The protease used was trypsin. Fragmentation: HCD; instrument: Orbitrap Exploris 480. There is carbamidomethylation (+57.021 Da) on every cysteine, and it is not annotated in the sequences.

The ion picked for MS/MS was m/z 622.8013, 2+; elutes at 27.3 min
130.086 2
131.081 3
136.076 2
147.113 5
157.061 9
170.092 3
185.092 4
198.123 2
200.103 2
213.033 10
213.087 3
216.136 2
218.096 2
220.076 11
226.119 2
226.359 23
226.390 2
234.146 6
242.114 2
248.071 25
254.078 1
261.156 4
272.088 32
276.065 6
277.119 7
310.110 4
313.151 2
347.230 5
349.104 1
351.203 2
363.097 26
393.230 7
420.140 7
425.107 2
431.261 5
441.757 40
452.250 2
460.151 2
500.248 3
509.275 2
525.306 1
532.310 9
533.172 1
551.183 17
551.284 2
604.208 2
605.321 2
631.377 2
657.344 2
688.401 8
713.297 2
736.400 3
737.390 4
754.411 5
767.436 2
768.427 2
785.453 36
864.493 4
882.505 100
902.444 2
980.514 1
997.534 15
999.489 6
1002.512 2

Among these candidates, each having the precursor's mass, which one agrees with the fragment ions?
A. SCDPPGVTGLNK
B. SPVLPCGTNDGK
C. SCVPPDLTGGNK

SCDPPGVTGLNK, listed as A. Matched b and y ion counts: 15 for A, 2 for B and 4 for C.

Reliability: 99%
Identified fragments: y_1 at 147.113, y_2 at 261.156, y_4 at 431.261, y_5 at 532.310, y_6 at 631.377, y_7 at 688.401, y_8 at 785.453, y_8(2+) at 393.230, y_9 at 882.505, y_9(2+) at 441.757, y_10 at 997.534, b_2 at 248.071, b_3 at 363.097, b_4 at 460.151, b_7 at 713.297, y_1-17 at 130.086, y_8-18 at 767.436, y_8-17 at 768.427, y_9-18 at 864.493, y_10-17 at 980.514, a_2 at 220.076, DP-28 internal at 185.092, DP internal at 213.087, CD internal at 276.065, PPGV internal at 351.203, PPGVT internal at 452.250, PPGVTG internal at 509.275, PGVTGL internal at 525.306